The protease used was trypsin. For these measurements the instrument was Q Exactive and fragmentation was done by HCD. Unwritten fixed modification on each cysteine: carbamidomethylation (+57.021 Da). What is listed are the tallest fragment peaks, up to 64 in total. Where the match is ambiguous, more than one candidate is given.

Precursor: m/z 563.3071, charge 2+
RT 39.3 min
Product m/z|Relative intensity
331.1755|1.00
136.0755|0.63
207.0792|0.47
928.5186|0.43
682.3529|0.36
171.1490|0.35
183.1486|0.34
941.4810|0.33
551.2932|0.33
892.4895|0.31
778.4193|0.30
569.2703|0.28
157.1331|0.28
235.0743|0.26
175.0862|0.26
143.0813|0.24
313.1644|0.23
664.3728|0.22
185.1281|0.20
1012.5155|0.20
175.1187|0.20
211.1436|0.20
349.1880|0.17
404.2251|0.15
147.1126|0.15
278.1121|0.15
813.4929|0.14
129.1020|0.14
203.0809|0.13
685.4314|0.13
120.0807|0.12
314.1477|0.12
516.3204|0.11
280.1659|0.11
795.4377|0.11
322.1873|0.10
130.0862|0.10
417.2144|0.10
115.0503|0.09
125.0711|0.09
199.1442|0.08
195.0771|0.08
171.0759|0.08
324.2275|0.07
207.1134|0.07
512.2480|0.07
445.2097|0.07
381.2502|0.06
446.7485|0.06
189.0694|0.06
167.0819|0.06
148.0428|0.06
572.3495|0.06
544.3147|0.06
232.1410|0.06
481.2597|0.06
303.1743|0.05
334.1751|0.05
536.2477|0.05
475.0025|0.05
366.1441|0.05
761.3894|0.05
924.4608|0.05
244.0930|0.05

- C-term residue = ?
  Arginine, i.e. R.

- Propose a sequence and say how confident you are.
  IAYNLFTQR
Estimated confidence: confident, 99%
Not ruled out: n/a

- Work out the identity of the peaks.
  175.1187 (y(1)) | 303.1743 (y(2)) | 404.2251 (y(3)) | 551.2932 (y(4)) | 664.3728 (y(5)) | 778.4193 (y(6)) | 941.4810 (y(7)) | 1012.5155 (y(8)) | 185.1281 (b(2)) | 761.3894 (y(6)-NH3) | 924.4608 (y(7)-NH3) | 445.2097 (b(4)-NH3) | 157.1331 (a(2)) | 120.0807 (Imm-F) | 136.0755 (Imm-Y)